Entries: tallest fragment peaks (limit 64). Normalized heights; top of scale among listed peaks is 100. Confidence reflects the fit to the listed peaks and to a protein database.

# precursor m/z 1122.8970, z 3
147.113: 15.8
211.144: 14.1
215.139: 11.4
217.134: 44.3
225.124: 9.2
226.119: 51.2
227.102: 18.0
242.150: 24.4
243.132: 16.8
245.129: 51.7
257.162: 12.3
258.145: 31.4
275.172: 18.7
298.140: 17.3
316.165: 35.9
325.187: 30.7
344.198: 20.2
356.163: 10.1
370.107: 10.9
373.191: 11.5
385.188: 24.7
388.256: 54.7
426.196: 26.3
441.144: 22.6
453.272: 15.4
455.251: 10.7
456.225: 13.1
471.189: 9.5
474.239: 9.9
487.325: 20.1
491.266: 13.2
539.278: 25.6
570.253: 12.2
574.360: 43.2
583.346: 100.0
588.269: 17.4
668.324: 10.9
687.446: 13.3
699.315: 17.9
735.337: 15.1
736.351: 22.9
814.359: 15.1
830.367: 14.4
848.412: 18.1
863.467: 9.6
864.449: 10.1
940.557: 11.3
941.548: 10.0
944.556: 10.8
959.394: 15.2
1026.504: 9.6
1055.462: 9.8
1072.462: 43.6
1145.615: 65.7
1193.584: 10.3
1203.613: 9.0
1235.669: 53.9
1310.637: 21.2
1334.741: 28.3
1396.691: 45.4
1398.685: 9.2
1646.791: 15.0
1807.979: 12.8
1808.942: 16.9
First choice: ELMC[Carbamidomethyl]PEAQLPQVYPFASAVYQQELSVLQK
Probability correct: 90%
Formula: C152H236N36O46S2; Theoretical neutral mass: 3365.6676 Da; Precursor mass error: +0.5 ppm; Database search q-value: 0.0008; Protein: Ras GTPase-activating-like protein IQGAP3 isoform X1 (Iqgap3, A0A9J7J4X4); Taxon: Cricetulus griseus
Labelled peaks:
388.256,y3
1235.669,y10
1072.462,b9
574.360,y5
316.165,PFA internal
258.145,y2-NH3
325.187,PQV internal
1334.741,y11
487.325,y4
275.172,y2
298.140,PEA internal
243.132,b2
147.113,y1
959.394,b8
687.446,y6
1807.979,y16
257.162,y2-H2O
215.139,a2
944.556,y8
356.163,b3-H2O
474.239,PFASA internal
1055.462,b9-NH3
225.124,b2-H2O

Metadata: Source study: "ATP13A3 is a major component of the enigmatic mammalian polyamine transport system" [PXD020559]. The sample was taken from Cricetulus griseus. Sample conditions: strain: CHO cells; material: cells; extract: membrane fraction. Enzyme used for proteolysis: trypsin. Tandem mass spectra were obtained on Q Exactive HF. Processing: isotope clusters collapsed and converted to charge 1; other peaks left as measured.